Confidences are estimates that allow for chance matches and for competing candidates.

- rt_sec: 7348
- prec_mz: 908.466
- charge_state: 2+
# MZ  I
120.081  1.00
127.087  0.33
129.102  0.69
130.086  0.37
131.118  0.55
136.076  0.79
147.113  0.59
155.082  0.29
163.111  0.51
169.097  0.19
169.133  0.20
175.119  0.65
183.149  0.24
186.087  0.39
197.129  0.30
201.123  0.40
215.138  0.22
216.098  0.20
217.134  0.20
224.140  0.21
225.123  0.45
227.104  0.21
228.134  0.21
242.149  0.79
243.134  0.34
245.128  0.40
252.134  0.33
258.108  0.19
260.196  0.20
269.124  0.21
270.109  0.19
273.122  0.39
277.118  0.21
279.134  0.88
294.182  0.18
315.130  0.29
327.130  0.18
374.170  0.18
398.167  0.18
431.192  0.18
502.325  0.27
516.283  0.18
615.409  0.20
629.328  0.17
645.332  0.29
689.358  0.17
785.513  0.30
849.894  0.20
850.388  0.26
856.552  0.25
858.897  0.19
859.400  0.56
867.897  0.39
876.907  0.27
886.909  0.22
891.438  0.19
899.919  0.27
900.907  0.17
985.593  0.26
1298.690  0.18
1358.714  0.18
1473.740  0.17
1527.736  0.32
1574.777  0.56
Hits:
1. LQTDDEEEAGLLELLK (confident)
Modified residues: none; Elemental formula: C78H130N18O31; Calculated mass: 1814.9149 Da; Intensity explained: 27%; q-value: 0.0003; From protein: Exportin-2 (CSE1L, P55060); Location: 253-268; Protein's organism: Homo sapiens; Measured neutral mass: 1814.917 Da; Order not fixed by the main ion series: L1-Q2, D5-E7, G10-L11, E13-L14
Ion assignments:
mz,ion
147.11,y1
260.20,y2
502.33,y4
615.41,y5
785.51,y7
856.55,y8
985.59,y9
1358.71,y12
1473.74,y13
1574.78,y14
242.15,b2
129.10,y1-H2O
130.09,y1-NH3
224.14,b2-H2O
225.12,b2-NH3
258.11,EAG internal

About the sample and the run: Species: Homo sapiens. Protein digestion was performed with trypsin. MS2 spectra: HCD, acquired on Q Exactive HF.